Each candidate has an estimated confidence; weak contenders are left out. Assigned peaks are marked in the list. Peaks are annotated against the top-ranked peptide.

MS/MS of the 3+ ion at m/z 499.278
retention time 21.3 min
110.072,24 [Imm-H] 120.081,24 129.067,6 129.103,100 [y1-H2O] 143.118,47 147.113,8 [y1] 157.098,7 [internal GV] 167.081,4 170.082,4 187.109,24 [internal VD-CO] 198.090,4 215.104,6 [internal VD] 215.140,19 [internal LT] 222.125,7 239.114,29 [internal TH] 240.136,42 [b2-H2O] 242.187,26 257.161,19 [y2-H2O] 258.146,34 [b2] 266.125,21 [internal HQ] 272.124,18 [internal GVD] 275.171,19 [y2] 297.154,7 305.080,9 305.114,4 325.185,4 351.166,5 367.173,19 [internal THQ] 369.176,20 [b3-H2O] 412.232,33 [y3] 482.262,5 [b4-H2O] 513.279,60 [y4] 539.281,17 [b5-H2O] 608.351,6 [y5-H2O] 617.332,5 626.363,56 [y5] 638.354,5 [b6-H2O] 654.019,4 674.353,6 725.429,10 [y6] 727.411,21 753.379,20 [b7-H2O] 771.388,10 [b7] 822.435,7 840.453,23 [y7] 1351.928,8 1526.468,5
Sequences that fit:
* EKELGVDVLTHQK (0.99)
Mods: none
Formula: C65H110N18O22
Theoretical neutral mass: 1494.8042 Da
Share of listed intensity explained: 76%
Bonds covered: 8 of 12
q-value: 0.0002
Protein match: Isocitrate lyase (SMACR_05989, A0A8S8ZY88)
Residues: 440-452
Organism: Sordaria macrospora
Measured neutral mass: 1494.812 Da

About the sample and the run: Sample source (organism): Sordaria macrospora. Conditions of this sample: genotype: wild type; medium: SWG medium. Protease used: trypsin. Precursors were fragmented using HCD; instrument: Q Exactive HF.